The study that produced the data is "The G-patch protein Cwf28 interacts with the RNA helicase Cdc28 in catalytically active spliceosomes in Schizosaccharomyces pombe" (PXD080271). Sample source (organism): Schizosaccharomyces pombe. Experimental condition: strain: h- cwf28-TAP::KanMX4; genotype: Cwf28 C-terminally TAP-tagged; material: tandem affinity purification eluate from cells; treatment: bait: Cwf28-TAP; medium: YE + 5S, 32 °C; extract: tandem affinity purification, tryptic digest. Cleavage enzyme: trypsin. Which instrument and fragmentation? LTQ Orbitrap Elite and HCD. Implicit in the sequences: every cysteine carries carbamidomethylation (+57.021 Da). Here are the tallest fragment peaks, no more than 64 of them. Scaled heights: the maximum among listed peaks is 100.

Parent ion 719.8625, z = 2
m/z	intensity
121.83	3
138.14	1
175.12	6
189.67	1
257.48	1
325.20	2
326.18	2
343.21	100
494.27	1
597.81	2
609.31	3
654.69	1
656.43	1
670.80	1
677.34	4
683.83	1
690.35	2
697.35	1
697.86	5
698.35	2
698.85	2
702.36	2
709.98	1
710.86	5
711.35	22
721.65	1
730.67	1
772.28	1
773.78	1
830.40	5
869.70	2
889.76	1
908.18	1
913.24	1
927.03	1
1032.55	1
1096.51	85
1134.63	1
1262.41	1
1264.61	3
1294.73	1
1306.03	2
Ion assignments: 175.12 y1 +R, 343.21 y3 +PA, 830.40 y7, 597.81 y10^2+ +AHR, 609.31 b5, 1096.51 b9, 1264.61 b11 +PA, 325.20 y3-H2O, 326.18 y3-NH3, 710.86 prec-H2O^2+, 711.35 prec-NH3^2+
Plausible peptides:
* [Acetyl]-TTAHRPQFDPAR 0.90
Modifications: acetylation on the N-terminus
Monoisotopic mass: 1437.7113 Da
Precursor error: -0.6 ppm
Intensity explained: 83%
Bonds covered: 4 of 11
Protein match: Pre-mRNA-splicing factor cwf15 (cwf15, P78794)
Species: Schizosaccharomyces pombe
Precursor neutral mass: 1437.710 Da
Residues the ladder does not order: T1-T2, A3-R5, P6-D9, P10-A11